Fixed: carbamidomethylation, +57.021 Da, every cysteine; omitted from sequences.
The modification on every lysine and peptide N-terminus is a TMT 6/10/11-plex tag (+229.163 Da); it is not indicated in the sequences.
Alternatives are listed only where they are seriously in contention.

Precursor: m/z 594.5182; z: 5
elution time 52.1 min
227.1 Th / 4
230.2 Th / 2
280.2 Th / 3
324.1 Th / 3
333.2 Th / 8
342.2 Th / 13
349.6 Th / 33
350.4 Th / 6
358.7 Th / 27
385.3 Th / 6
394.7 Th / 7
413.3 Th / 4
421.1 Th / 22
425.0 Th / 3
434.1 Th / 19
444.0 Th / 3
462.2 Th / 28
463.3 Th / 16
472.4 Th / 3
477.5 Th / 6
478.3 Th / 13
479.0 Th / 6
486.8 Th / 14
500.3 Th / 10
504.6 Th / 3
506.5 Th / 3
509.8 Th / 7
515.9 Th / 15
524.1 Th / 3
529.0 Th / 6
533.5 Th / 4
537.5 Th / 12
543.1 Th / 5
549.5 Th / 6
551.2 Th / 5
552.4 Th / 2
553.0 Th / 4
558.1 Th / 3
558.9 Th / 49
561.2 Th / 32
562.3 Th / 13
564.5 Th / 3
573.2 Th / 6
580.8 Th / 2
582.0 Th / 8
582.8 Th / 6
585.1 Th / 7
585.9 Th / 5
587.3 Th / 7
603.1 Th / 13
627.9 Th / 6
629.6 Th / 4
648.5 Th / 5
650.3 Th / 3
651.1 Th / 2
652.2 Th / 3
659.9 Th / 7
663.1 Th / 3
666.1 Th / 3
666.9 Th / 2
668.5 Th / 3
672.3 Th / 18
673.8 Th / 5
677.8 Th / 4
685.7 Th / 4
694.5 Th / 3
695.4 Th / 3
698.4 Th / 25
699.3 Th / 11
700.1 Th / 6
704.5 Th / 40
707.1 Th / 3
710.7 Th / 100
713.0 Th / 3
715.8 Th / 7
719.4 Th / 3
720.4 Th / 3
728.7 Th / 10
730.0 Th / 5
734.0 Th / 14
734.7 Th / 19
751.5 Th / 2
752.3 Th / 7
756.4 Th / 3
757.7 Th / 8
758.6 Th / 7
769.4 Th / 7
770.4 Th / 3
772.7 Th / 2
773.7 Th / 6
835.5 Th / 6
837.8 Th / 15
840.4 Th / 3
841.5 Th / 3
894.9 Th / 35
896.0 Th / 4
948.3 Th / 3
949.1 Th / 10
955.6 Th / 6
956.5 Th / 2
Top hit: KKEPESASENPEDAAHVEASR, very strong
Theoretical neutral mass: 2967.5506 Da; Mass error: +1.3 ppm; Explained intensity: 37%; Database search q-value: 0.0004; Species: Paratrimastix pyriformis; Measured neutral mass: 2967.555 Da
Matched peaks: 333.2 y3+ | 349.6 y6++ | 462.2 y4+ | 478.3 y9++ | 537.5 b3++ | 561.2 y5+ | 562.3 y5+ M+1 | 672.3 b12+++ | 698.4 y6+ | 699.3 y6+ M+1 | 710.7 b13+++ | 769.4 y7+ | 770.4 y7+ M+1 | 837.8 b9++ | 840.4 y8+ | 894.9 b10++

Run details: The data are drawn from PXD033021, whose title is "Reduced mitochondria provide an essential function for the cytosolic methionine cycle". Species: Paratrimastix pyriformis. Conditions of this sample: material: cells; tmt channels: differential centrifugation subcellular fractions (LOPIT). The proteins were cleaved with trypsin. Which instrument and fragmentation? Orbitrap Fusion and CID. Fragment m/z values are accurate only to about 0.5.